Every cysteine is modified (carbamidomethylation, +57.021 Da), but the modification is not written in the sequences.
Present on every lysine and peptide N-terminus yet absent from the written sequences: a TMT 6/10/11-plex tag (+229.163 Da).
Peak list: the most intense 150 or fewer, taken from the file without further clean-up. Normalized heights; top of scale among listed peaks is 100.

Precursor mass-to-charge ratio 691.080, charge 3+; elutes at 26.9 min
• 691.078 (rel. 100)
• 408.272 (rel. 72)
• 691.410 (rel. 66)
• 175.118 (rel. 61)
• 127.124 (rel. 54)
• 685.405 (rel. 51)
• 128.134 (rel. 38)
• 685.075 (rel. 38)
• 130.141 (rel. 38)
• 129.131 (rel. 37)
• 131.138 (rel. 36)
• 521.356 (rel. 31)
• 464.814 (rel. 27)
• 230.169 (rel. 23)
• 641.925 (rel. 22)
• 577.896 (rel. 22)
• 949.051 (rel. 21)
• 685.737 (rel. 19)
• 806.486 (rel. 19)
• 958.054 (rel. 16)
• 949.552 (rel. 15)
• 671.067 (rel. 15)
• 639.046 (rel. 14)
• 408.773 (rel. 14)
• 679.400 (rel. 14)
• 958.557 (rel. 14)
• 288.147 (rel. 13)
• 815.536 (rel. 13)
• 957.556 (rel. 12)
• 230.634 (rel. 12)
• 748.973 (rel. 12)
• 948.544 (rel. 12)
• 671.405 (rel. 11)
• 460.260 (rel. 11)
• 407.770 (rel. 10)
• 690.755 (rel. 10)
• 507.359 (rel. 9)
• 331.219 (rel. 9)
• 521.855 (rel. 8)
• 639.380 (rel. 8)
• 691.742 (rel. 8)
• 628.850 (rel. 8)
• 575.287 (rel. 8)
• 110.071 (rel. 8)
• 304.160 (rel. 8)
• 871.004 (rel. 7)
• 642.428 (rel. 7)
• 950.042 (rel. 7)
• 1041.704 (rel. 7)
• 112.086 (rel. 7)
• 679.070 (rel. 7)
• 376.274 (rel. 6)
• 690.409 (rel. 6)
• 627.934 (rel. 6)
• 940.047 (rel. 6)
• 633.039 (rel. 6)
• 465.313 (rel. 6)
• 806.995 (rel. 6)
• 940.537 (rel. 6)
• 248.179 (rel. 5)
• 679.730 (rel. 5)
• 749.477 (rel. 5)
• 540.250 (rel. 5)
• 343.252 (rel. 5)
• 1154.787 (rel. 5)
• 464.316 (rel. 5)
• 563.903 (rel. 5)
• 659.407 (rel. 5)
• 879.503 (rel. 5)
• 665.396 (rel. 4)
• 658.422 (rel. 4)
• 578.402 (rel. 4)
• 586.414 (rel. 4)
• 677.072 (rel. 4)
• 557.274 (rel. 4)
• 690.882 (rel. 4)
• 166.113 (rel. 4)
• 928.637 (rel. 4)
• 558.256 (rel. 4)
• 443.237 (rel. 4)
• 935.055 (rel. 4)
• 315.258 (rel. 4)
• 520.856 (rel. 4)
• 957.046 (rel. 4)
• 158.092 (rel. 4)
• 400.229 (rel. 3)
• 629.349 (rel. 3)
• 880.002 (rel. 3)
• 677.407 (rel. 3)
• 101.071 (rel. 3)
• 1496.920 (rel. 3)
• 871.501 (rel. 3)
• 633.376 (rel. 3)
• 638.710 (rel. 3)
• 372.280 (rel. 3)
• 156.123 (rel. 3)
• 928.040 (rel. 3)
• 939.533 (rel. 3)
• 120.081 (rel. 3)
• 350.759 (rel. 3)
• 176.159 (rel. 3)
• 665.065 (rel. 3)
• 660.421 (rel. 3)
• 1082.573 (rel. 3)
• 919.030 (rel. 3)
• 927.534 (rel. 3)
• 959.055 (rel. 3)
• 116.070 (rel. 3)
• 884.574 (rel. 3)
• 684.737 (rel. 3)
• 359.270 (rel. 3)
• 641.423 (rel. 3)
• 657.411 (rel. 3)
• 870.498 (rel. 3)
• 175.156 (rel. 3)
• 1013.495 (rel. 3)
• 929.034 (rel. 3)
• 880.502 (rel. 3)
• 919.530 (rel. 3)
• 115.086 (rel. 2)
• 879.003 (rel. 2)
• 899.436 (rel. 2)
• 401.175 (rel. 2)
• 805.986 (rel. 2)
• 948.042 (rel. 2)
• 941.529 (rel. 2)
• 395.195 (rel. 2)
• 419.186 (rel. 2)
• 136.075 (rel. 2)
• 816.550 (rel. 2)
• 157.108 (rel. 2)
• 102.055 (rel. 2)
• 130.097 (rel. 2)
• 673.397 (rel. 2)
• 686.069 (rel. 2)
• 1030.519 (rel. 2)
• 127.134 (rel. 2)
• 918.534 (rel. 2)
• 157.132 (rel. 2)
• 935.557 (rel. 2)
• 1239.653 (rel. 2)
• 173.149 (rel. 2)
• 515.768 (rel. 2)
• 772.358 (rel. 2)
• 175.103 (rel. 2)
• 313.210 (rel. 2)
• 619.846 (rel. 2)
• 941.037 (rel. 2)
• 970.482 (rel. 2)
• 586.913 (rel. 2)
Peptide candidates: {"LKDILLQVDDERR": "secure"}
Chemical formula: C85[13C]8H161N23[15N]2O27; Explained intensity: 72%; Backbone bonds with an ion: 11 of 12; Measured neutral mass: 2070.218 Da; Stretches of unproven order: V8-D9
Fragment matches: 101.071 immonium Q; 102.055 immonium E; 112.086 immonium R-NH3; 127.124 reporter; 127.134 reporter; 128.134 reporter; 129.131 reporter; 130.141 reporter; 131.138 reporter; 157.108 y1-H2O+; 158.092 y1-NH3+; 166.113 y2++; 175.118 y1+; 230.169 whole tag; 230.634 y3++; 288.147 y4++; 313.210 y2-H2O+; 315.258 a1+; 331.219 y2+; 343.252 b1+; 350.759 b2++; 395.195 y6++; 401.175 internal DER; 408.272 b3++; 408.773 b3++ 13C; 443.237 y3-NH3+; 460.260 y3+; 464.814 b4++; 465.313 b4++ 13C; 515.768 y8++; 521.356 b5++; 521.855 b5++ 13C; 557.274 y4-H2O+; 558.256 y4-NH3+; 575.287 y4+; 577.896 b6++; 578.402 b6++ 13C; 619.846 y10-H2O++; 628.850 y10++; 629.349 y10++ 13C; 641.925 b7++; 642.428 b7++ 13C; 685.075 p-H2O+++; 685.405 p-H2O+++ 13C; 685.737 p-H2O+++ 13C2; 686.069 p-H2O+++ 13C3; 691.078 p+++; 691.410 p+++ 13C; 691.742 p+++ 13C2; 748.973 b9++; 749.477 b9++ 13C; 772.358 y6-NH3+; 806.486 b10++; 806.995 b10++ 13C; 815.536 b3+; 871.004 b11++; 871.501 b11++ 13C; 899.436 y7-H2O+; 940.047 b12-H2O++; 949.051 b12++; 949.552 b12++ 13C; 1013.495 y8-NH3+; 1030.519 y8+; 1041.704 b5+; 1154.787 b6+; 1239.653 y10-NH3+

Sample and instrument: The sample was taken from Gallus gallus. Digestion enzyme: trypsin. Data were collected with HCD fragmentation on Q Exactive Plus.